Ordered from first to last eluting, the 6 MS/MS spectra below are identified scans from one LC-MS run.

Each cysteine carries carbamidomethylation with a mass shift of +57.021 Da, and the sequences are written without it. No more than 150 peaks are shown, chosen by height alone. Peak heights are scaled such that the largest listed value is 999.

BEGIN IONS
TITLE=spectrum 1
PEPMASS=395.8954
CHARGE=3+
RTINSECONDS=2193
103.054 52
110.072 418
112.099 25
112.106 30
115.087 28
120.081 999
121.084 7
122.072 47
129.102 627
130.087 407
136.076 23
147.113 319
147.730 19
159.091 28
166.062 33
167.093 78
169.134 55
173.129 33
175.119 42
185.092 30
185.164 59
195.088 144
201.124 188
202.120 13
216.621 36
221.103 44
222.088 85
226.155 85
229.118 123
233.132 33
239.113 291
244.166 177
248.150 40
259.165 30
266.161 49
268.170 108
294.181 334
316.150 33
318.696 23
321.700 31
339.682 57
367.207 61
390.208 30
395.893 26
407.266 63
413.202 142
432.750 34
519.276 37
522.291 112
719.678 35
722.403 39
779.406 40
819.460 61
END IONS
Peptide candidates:
#1 THKPSLDLFK | very likely
Mods: none
Error: +7.6 ppm
Explained peaks: 147.113 y1, 294.181 y2, 407.266 y3, 522.291 y4, 722.403 y6, 819.460 y7, 239.113 b2, 367.207 b3, 779.406 b7, 390.208 b7++, 129.102 y1-H2O, 130.087 y1-NH3, 221.103 b2-H2O, 395.893 prec+++, 173.129 internal-SL-CO, 185.092 internal-PS, 201.124 internal-SL, 226.155 internal-KP, 229.118 internal-LD, 266.161 internal-HK, 316.150 internal-SLD, 413.202 internal-PSLD, 110.072 immonium H, 120.081 immonium F, 121.084 immonium F iso1

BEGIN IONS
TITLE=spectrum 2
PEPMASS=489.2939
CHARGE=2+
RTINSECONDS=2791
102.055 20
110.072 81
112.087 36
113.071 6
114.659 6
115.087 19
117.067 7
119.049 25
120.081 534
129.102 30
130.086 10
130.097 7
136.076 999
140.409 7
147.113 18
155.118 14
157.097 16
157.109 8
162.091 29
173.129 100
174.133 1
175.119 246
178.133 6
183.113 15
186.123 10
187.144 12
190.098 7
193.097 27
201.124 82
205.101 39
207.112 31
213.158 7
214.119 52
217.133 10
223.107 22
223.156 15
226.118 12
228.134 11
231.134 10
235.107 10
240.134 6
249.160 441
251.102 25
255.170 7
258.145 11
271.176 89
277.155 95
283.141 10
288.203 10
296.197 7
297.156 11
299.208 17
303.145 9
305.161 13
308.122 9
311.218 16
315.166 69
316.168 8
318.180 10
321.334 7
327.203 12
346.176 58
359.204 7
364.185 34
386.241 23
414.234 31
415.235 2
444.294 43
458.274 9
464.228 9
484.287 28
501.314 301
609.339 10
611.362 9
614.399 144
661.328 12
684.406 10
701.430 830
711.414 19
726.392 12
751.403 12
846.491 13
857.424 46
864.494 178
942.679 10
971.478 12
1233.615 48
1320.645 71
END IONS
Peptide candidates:
#1 LYSLGGVLR | near certain
Mods: none
Error: +2.7 ppm
Explained peaks: 175.119 y1, 288.203 y2, 444.294 y4, 501.314 y5, 614.399 y6, 701.430 y7, 864.494 y8, 277.155 b2, 364.185 b3, 157.109 y1-H2O, 271.176 y2-NH3, 484.287 y5-NH3, 684.406 y7-NH3, 846.491 y8-H2O, 346.176 b3-H2O, 249.160 a2, 129.102 internal-GV-CO, 157.097 internal-GV, 173.129 internal-SL-CO, 183.113 internal-SL-H2O, 201.124 internal-SL, 213.158 internal-VL, 214.119 internal-GGV, 223.107 internal-YS-CO, 228.134 internal-LGG, 240.134 internal-SLG-H2O, 251.102 internal-YS, 258.145 internal-SLG, 315.166 internal-SLGG, 327.203 internal-LGGV, 112.087 immonium R-NH3, 136.076 immonium Y, 174.133 internal-SL-CO iso1, 316.168 internal-SLGG iso1

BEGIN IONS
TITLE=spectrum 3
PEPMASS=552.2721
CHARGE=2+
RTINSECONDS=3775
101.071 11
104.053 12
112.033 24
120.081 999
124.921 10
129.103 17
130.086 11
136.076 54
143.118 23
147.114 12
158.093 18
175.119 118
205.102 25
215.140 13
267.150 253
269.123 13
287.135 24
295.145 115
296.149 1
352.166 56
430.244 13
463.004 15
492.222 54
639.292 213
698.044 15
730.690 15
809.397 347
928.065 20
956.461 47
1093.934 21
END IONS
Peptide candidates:
#1 FFGIFGMER | near certain
Mods: none
Error: +2.4 ppm
Explained peaks: 175.119 y1, 492.222 y4, 639.292 y5, 809.397 y7, 956.461 y8, 295.145 b2, 352.166 b3, 158.093 y1-NH3, 287.135 y2-NH3, 267.150 a2, 104.053 immonium M, 120.081 immonium F, 296.149 b2 iso1

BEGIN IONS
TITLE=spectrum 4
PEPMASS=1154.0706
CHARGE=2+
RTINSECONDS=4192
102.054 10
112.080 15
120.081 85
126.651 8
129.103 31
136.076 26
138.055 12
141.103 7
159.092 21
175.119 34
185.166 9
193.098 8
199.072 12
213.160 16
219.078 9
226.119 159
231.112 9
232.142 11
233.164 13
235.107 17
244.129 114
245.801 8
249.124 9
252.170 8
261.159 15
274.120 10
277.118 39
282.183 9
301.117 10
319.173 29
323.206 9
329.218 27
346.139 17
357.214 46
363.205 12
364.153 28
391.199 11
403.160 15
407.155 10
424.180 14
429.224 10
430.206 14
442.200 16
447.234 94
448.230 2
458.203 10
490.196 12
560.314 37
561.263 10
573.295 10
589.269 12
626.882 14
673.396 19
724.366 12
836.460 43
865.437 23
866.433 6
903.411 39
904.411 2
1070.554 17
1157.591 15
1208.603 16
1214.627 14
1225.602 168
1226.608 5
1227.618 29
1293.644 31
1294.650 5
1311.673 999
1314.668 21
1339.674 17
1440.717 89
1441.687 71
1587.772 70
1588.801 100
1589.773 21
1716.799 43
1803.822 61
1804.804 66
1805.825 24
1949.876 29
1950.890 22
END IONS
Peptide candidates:
#1 GSVIFSEFEPGSSFYLIQSGR | near certain
Mods: none
Error: +2.1 ppm
Explained peaks: 175.119 y1, 232.142 y2, 319.173 y3, 447.234 y4, 560.314 y5, 673.396 y6, 836.460 y7, 1070.554 y9, 1157.591 y10, 1214.627 y11, 1311.673 y12, 1440.717 y13, 1587.772 y14, 1716.799 y15, 1803.822 y16, 244.129 b3, 357.214 b4, 429.224 y4-H2O, 430.206 y4-NH3, 1293.644 y12-H2O, 226.119 b3-H2O, 573.295 b6-H2O, 329.218 a4, 185.166 internal-VI-CO, 213.160 internal-VI, 233.164 internal-IF-CO, 235.107 internal-FS, 249.124 internal-EF-CO, 261.159 internal-IF, 277.118 internal-EF, 346.139 internal-FSE-H2O, 364.153 internal-FSE, 102.054 immonium E, 120.081 immonium F, 136.076 immonium Y, 1294.650 y12-H2O iso1

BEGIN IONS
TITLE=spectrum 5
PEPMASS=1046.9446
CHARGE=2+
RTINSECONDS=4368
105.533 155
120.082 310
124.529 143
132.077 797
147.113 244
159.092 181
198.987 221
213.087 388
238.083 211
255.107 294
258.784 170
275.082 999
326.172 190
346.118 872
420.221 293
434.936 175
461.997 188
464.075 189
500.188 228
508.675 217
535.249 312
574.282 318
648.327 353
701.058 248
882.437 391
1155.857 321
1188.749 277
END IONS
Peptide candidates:
#1 NCACFSDELNSFIDSWK | very likely
Mods: only the fixed ones
Error: +3.8 ppm
Explained peaks: 147.113 y1, 420.221 y3, 535.249 y4, 648.327 y5, 882.437 y7, 275.082 b2, 346.118 b3, 120.082 immonium F, 159.092 immonium W

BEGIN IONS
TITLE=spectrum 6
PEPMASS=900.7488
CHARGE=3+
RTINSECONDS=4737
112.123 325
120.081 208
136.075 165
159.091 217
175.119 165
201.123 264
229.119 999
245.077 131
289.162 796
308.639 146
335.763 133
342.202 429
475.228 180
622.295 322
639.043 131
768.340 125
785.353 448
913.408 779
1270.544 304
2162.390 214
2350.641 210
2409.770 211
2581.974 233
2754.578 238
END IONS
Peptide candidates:
#1 VELVADEWCNTLEDIQYFADNR | very likely
Mods: only the fixed ones
Error: +2.7 ppm
Explained peaks: 175.119 y1, 289.162 y2, 475.228 y4, 622.295 y5, 785.353 y6, 913.408 y7, 229.119 b2, 342.202 b3, 768.340 y6-NH3, 201.123 a2, 245.077 internal-DE, 120.081 immonium F, 136.075 immonium Y, 159.091 immonium W

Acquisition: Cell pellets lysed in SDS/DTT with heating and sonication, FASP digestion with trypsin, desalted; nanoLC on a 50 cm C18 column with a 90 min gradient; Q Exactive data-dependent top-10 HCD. Conditions of this sample: organism: Treponema pedis; material: cell pellet. Enzyme: trypsin. Instrument | Q Exactive.